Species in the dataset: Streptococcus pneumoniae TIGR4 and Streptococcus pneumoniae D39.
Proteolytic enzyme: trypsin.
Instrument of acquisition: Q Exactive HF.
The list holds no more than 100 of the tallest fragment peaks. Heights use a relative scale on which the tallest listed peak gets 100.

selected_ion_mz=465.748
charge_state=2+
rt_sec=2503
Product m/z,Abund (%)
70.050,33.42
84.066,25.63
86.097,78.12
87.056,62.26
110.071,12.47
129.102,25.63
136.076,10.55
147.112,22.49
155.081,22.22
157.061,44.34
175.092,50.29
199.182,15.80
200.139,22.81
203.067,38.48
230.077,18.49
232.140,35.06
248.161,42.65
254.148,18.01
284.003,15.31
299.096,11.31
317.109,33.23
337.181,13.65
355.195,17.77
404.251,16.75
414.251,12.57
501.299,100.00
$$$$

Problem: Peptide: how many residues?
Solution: 9 residues in total.

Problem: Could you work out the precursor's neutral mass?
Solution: With 1.00728 as the proton mass, (m/z − 1.00728) × 2 = 929.481 Da.

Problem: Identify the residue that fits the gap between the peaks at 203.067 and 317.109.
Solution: With a residue mass of 114.043, asparagine (N) matches the gap of 114.042.

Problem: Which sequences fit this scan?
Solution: SDNIPGVTK (0.99)

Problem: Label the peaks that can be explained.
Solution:
86.097 Imm-L/I
87.056 Imm-N
129.102 y1-H2O+
147.112 y1+
155.081 internal PG
203.067 b2+
230.077 internal DN
248.161 y2+
254.148 internal PGV
299.096 b3-H2O+
317.109 b3+
355.195 internal PGVT
404.251 y4+
501.299 y5+

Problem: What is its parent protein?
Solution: DNA polymerase I (polA, P59199, Streptococcus pneumoniae), residues 192 to 200.

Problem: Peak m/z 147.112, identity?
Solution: m/z 147.112: y1+, the last residue (K), charge 1+.